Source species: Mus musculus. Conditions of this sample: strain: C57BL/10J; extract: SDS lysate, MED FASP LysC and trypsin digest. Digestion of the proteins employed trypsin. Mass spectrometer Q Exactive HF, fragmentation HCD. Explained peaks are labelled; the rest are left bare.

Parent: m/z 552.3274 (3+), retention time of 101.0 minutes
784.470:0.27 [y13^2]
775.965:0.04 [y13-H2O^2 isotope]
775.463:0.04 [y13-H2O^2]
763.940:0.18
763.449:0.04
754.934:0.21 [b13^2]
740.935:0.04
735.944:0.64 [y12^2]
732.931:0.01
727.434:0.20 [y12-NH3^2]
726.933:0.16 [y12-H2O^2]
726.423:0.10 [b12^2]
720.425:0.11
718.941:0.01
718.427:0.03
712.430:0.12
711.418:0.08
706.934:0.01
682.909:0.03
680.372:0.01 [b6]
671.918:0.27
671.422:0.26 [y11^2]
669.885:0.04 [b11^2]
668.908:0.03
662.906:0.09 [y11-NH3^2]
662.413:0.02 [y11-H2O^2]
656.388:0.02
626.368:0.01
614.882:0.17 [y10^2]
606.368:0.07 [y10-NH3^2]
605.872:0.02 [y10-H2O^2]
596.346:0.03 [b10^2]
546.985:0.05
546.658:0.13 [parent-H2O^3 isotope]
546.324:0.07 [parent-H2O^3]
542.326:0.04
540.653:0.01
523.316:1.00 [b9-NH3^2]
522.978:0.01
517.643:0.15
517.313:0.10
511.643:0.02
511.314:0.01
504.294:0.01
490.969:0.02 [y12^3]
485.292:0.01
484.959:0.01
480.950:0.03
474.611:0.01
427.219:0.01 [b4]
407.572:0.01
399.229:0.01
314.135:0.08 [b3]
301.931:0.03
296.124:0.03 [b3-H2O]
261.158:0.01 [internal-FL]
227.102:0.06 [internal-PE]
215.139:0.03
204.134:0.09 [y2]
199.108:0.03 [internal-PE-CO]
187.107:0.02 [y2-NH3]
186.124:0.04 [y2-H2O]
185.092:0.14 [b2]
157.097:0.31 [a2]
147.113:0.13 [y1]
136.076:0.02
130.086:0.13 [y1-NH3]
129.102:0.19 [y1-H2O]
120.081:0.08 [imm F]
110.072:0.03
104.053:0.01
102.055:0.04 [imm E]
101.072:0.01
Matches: {"SPELPRILREFLGK": 0.99}
Modifications: none; Calculated mass: 1653.9566 Da; Mass error: +2.3 ppm; Explained intensity: 76%; Protein: Lysophosphatidylserine lipase ABHD12 (Abhd12, Q99LR1); Protein positions: 378-391; Species: Mus musculus